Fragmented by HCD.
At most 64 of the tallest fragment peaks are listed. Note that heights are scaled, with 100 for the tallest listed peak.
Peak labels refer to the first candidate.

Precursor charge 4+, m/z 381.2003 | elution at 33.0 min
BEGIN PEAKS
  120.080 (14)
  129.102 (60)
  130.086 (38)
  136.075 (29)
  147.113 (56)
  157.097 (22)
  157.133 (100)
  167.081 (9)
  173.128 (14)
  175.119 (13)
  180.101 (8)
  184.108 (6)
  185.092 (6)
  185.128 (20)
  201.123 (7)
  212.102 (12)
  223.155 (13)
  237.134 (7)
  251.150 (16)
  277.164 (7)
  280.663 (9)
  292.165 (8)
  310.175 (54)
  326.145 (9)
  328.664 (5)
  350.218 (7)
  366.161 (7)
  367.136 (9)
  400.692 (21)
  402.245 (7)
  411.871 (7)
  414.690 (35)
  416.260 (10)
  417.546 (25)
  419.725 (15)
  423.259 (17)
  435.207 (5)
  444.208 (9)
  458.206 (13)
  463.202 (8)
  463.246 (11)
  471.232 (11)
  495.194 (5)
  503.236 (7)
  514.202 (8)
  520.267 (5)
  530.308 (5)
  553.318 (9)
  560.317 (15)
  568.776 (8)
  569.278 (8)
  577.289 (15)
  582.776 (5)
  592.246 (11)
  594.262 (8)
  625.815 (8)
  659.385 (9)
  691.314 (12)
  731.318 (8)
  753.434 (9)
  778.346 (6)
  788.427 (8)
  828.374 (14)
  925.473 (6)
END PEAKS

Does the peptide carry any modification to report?
None.

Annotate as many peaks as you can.
y_1 +K at 147.113; y_2 +Y at 310.175; y_3 +I at 423.259; y_4 +H at 560.317; y_4++ at 280.663; y_5 +V at 659.385; y_6 +E at 788.427; y_7++ +H at 463.246; y_8++ +N at 520.267; y_9++ +N at 577.289; y_10++ +P at 625.815; y_10+++ at 417.546; b_2 +AL at 185.128; y_1-H2O at 129.102; y_1-NH3 at 130.086; y_2-H2O at 292.165; y_9-NH3++ at 568.776; a_2 at 157.133; internal-SP-CO at 157.097; internal-SP-H2O at 167.081; internal-LS-CO at 173.128; internal-PN-CO at 184.108; internal-SP at 185.092; internal-LS at 201.123; internal-PN at 212.102; internal-HI-CO at 223.155; internal-VH at 237.134; internal-HI at 251.150; internal-PNN at 326.145; internal-VHI at 350.218; internal-PNNH at 463.202; internal-NNHE at 495.194; internal-HEVH at 503.236; internal-PNNHE at 592.246; internal-PNNHEV at 691.314; Imm-Y at 136.075; y_9-NH3++ isotope at 569.278

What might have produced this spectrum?
ALSPNNHEVHIYK
Estimated probability: 99%

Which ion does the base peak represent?
That peak, m/z 157.133, is a_2: the first 2 residues (AL), charge 1+, minus CO.